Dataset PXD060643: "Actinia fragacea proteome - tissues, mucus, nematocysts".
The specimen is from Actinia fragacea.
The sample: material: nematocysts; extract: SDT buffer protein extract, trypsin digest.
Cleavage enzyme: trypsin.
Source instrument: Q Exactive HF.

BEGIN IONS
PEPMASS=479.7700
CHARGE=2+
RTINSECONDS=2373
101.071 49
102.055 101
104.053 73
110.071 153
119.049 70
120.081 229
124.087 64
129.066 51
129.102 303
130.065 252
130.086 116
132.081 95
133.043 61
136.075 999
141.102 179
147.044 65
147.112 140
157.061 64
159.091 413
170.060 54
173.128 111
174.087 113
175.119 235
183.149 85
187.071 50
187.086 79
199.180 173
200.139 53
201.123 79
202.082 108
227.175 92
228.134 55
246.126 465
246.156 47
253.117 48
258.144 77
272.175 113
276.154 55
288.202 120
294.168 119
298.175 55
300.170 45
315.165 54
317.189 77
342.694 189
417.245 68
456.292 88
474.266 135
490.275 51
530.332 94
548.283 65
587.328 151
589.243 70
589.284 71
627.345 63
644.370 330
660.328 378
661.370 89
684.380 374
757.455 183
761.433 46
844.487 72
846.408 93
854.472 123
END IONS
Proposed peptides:
1. NSLNLELR, probability 99%
Elemental formula: C40H71N13O14
Theoretical neutral mass: 957.5243 Da
Precursor mass error: +1.1 ppm
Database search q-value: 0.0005
Precursor neutral mass: 957.525 Da
Fragment assignments: 102.055 Imm-E, 174.087 a2, 175.119 y1, 202.082 b2, 288.202 y2, 315.165 b3, 417.245 y3, 530.332 y4, 627.345 y5-NH3, 644.370 y5, 757.455 y6, 844.487 y7